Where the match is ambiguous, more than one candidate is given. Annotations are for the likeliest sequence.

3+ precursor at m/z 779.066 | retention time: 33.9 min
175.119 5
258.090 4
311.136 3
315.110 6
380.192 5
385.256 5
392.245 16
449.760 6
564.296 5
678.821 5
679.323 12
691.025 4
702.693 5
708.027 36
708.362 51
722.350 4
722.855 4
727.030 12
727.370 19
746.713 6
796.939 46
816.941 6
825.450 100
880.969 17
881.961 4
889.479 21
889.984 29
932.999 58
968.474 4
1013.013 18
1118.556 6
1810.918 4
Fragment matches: {"y1": 175.119, "y3": 385.256, "y6++": 392.245, "y7++": 449.760, "y9++": 564.296, "y14++": 796.939, "y15++": 825.450, "y16++": 889.479, "y17++": 932.999, "y18++": 1013.013, "y19+++": 708.027, "y20+++": 727.030, "y21++": 1118.556, "y15-NH3++": 816.941, "y16-NH3++": 880.969, "int. PC[Carbamidomethyl]": 258.090, "int. GPC[Carbamidomethyl]": 315.110, "y19+++ 13C": 708.362, "y20+++ 13C": 727.370, "y16++ 13C": 889.984}
Call: VGGPC[Carbamidomethyl]SQGPGLVVNDDLREPIR, probability 0.99
Molecular formula: C98H163N31O33S; Calculated mass: 2334.1750 Da; Backbone bonds with an ion: 13 of 21; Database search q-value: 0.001; Protein's organism: Nezara viridula; Measured neutral mass: 2334.176 Da; Cleavage: one end was not made by the enzyme; Residues whose order the peaks leave open: P9-V13, N14-D15, L17-E19, P20-I21

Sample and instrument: The sample was obtained from Nezara viridula. Conditions of this sample: material: salivary glands; sex and stage: mature female; extract: soluble protein extract, trypsin digest. Proteins were cut into peptides with trypsin. Run on Q Exactive Plus.